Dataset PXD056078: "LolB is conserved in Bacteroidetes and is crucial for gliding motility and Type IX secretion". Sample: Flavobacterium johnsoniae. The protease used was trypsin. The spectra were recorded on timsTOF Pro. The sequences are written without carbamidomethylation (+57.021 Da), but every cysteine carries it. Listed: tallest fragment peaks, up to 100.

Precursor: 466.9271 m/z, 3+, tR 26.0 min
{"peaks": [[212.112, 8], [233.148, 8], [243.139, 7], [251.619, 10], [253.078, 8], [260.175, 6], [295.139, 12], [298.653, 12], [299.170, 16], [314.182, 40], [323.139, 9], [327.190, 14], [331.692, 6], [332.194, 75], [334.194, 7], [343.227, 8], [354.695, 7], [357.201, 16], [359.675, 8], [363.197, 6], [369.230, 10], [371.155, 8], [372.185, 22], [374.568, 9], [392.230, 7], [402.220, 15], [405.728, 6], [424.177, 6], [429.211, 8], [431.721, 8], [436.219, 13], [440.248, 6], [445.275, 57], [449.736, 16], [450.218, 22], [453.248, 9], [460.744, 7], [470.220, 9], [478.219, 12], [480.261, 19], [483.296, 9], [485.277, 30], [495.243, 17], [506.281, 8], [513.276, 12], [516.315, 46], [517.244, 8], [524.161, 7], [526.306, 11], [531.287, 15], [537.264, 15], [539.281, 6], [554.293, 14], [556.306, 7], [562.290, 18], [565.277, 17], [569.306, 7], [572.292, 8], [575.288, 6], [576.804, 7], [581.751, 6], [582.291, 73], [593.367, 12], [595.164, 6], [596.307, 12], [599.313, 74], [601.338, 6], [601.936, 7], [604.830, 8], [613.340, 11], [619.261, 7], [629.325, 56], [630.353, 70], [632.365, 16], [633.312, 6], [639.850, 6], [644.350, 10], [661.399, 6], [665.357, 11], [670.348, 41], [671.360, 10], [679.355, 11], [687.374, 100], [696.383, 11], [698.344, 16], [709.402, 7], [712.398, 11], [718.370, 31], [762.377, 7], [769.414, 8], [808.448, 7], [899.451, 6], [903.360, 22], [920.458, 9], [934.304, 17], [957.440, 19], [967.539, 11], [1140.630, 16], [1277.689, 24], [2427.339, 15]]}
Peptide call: NKEINLGNALQGK (99%)
PTMs: none | Molecular formula: C59H103N19O20 | Theoretical neutral mass: 1397.7627 Da | Precursor mass error: -2.3 ppm | Intensity explained: 42% | Backbone bonds with an ion: 8 of 12 | Neutral mass: 1397.759 Da | Residues whose order the peaks leave open: N1-E3, Q11-K13
Annotated peaks: 687.37 y7 | 332.19 y3 | 599.31 b5 | 582.29 b5-NH3 | 630.35 y6 | 445.28 y4 | 516.32 y5 | 670.35 y7-NH3 | 314.18 y3-H2O | 485.28 b4 | 372.19 b3 | 299.17 int. NAL | 712.40 b6 | 613.34 y6-NH3 | 769.41 b7 | 243.14 b4++